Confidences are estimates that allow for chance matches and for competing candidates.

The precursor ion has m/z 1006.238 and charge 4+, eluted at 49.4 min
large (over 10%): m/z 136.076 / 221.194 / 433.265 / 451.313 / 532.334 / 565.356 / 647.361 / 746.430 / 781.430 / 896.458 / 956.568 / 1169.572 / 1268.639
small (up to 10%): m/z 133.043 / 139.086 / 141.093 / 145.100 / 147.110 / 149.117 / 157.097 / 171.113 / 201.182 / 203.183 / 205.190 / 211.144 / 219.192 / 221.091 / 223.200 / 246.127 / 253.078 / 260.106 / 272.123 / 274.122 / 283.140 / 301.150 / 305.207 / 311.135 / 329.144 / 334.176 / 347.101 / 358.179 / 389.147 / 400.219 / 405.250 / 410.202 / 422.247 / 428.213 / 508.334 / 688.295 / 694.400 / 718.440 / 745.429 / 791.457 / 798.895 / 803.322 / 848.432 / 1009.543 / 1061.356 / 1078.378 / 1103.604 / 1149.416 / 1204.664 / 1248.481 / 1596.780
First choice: (itraq8)-QVDVPIM(ox)TNDDC(cam)NAVYGIVGN(deam)GVVC(cam)IDSEGGK(itraq8) as its M+1 isotope (confidence 0.35) / (itraq8)-QVDVPIM(ox)TNDDC(cam)N(deam)AVYGIVGN(deam)GVVC(cam)IDSEGGK(itraq8) (confidence 0.30) / (itraq8)-QVDVPIM(ox)TN(deam)DDC(cam)NAVYGIVGN(deam)GVVC(cam)IDSEGGK(itraq8) (confidence 0.20)
Source protein: chymotrypsin (chymotrypsin B, O18488) | Location: 179-210 | Protein's organism: Penaeus vannamei | Precursor neutral mass: 4020.923 Da (M+1 peak)
Annotation for the first candidate: 746.43 b4, 647.36 b3, 565.36 y3, 896.46 y6, 1169.57 y8, 433.27 b1, 956.57 b6, 781.43 y5, 1268.64 y9, 136.08 imm Y, 532.33 b2, 451.31 y1, 1009.54 y7, 508.33 y2, 1103.60 b7, 694.40 y4, 329.14 int. VGN(deam)G, 358.18 int. PIM(ox), 334.18 int. AVY, 260.11 int. VC(cam), 246.13 int. C(cam)I-CO, 718.44 a4, 1596.78 y13, 389.15 int. C(cam)ID, 133.04 imm C(cam), 272.12 int. VGN(deam), 798.90 y13++, 221.09 int. YG, 157.10 int. VG, 848.43 y14++, 1204.66 b8, 274.12 int. C(cam)I, 211.14 int. PI, 688.30 int. PIM(ox)TND, 171.11 int. AV

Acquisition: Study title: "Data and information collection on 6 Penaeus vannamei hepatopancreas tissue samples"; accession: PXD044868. The sample is from Penaeus vannamei. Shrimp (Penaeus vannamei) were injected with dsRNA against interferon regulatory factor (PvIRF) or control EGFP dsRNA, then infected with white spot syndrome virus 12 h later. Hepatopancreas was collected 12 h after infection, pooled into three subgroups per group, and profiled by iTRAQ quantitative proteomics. Sample conditions: material: hepatopancreas; treatment: white spot syndrome virus infection; time: 12 h post infection. Protease used: trypsin. Measurements were performed with Q Exactive HF as the instrument.